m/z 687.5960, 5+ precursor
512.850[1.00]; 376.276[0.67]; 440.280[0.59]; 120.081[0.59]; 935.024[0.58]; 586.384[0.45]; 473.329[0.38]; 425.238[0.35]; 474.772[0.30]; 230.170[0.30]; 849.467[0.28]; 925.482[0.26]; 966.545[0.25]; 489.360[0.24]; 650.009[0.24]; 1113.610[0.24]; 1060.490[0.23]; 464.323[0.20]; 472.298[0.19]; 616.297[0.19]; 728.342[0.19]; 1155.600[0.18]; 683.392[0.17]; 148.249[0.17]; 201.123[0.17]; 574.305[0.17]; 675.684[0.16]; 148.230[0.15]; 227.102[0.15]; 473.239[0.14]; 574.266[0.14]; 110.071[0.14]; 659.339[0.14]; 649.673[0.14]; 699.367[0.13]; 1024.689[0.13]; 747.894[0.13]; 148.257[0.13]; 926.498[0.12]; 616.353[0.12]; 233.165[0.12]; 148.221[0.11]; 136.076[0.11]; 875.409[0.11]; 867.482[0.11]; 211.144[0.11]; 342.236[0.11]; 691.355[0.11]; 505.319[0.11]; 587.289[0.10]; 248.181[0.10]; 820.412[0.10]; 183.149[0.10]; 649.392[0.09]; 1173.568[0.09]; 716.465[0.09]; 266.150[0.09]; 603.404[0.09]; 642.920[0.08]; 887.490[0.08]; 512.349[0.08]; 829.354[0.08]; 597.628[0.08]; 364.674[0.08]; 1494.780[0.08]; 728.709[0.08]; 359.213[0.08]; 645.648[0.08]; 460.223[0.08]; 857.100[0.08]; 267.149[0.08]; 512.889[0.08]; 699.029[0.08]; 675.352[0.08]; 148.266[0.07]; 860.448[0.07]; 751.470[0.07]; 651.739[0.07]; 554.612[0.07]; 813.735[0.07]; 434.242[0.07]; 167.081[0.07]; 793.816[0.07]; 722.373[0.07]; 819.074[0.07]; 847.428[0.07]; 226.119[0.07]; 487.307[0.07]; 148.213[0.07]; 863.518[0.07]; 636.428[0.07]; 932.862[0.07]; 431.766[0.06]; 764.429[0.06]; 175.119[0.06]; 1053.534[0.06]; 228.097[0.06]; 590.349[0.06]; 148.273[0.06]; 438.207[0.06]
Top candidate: TGEGPK(tmt)C(cam)PVPEIPGAPSVFIFPPK(tmt)PK(tmt)
Conf.: 0.90
Lower-ranked matches: none
Mods: a TMT 6/10/11-plex tag on K6, carbamidomethylation on C7, a TMT 6/10/11-plex tag on K24 and a TMT 6/10/11-plex tag on K26 | Calculated mass: 3432.9452 Da | Error: -0.5 ppm | Matched intensity: 30% | Backbone bonds with an ion: 11 of 25 | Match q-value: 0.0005 | Protein match: IgG constant region (A0A291NHE9) | Position in protein: 98-123 | Neutral mass: 3432.944 Da | Residues whose order the peaks leave open: T1-V9, P10-E11, P13-A15, P16-V18, P23-K24
Fragment annotation: 120.081 is immonium F, 226.119 is internal PGA, 230.170 is whole tag, 342.236 is y5+++, 376.276 is y1+, 464.323 is y4++, 473.329 is y2+, 512.850 is y5++, 586.384 is y6++, 642.920 is y7++, 691.355 is b11++, 716.465 is y8++, 747.894 is b12++, 860.448 is b15++, 1024.689 is y5+, 1155.600 is b9+, 1494.780 is b12+

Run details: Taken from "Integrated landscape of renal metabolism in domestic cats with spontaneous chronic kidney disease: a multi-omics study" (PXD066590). The origin of the sample is Felis catus. Experimental condition: material: kidney medulla. The proteins had been digested by trypsin. These spectra were measured on Orbitrap Fusion Lumos.